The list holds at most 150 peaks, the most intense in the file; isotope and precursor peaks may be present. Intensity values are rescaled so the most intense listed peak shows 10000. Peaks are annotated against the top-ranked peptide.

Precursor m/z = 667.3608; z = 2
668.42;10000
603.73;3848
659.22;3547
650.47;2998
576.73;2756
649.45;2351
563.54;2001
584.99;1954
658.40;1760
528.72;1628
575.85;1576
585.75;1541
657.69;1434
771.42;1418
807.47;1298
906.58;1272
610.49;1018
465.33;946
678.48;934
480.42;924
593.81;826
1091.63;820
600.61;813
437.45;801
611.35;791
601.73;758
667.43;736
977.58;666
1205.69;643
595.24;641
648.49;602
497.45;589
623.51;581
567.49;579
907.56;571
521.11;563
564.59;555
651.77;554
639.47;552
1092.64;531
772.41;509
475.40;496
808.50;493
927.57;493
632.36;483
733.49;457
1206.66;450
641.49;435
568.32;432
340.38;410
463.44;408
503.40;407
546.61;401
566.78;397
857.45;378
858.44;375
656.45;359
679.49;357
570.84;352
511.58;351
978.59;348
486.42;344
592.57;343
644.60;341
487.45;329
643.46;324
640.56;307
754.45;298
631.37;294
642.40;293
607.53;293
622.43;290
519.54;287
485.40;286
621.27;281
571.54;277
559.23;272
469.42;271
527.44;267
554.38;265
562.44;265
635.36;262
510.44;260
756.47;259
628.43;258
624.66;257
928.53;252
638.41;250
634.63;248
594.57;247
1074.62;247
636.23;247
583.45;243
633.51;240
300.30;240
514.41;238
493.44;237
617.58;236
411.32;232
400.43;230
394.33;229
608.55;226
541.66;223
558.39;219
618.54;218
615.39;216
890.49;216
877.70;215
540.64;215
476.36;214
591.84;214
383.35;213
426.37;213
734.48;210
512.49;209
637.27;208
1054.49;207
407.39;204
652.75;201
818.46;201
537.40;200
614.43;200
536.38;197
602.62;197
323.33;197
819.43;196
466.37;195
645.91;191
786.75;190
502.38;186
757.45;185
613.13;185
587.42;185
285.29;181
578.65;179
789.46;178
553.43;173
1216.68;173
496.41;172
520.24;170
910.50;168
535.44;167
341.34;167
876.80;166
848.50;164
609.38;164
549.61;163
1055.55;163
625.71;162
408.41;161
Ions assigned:
407.39,y3
563.54,y4
678.48,y5
807.47,y6
906.58,y7
977.58,y8
1091.63,y9
1205.69,y10
603.73,y10 2+
527.44,b5
656.45,b6
771.42,b7
927.57,b8
584.99,b10 2+
789.46,y6-H2O
1074.62,y9-NH3
411.32,b4-NH3
638.41,b6-H2O
754.45,b7-NH3
910.50,b8-NH3
658.40,parent-H2O 2+
659.22,parent-NH3 2+
564.59,y4 13C
679.49,y5 13C
772.41,b7 13C
808.50,y6 13C
907.56,y7 13C
928.53,b8 13C
978.59,y8 13C
1092.64,y9 13C
1206.66,y10 13C
Call: KNNAVEDRKLF
Confidence: 0.99
Also possible: none found
Elemental formula: C58H96N18O18
Calculated mass: 1332.7150 Da
Matched intensity: 31%
Backbone bonds with an ion: 9 of 10
Observed mass: 1332.707 Da
Specificity: one end was not made by the enzyme
Order not shown by the fragments: K9-L10

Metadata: This sample is of Homo sapiens origin. The protease here was chymotrypsin. The mass spectrometer used was Orbitrap Fusion Lumos, with CID as the fragmentation method. Fragments were measured at unit resolution, so match them within 0.5 m/z.